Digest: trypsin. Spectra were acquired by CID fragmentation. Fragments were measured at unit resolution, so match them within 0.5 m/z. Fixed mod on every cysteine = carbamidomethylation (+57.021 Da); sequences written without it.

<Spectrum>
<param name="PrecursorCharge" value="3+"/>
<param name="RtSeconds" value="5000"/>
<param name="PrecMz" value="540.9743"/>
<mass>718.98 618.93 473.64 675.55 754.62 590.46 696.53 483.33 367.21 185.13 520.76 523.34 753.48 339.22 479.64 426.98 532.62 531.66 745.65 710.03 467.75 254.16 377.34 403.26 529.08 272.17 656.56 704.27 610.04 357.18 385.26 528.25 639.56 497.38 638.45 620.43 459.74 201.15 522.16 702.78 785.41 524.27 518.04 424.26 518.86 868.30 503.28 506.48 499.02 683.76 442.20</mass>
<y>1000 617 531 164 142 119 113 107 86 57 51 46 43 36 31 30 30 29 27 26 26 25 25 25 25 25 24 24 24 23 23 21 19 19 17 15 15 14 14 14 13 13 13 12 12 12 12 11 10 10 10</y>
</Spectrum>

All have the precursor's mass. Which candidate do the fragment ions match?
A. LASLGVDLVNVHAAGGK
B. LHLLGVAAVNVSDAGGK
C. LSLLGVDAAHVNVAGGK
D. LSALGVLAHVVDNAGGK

A (LASLGVDLVNVHAAGGK). Compare the matched b and y ions: 18 for A, 3 for B, 3 for C and 8 for D.

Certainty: near certain
Assigned peaks: y5 (403.26); y8 (753.48); y8(2+) (377.34); y9(2+) (426.98); y10(2+) (483.33); y12(2+) (590.46); y13(2+) (618.93); y14(2+) (675.55); y15(2+) (718.98); y16(2+) (754.62); b2 (185.13); b3 (272.17); b7 (656.56); b3-H2O (254.16); b4-H2O (367.21)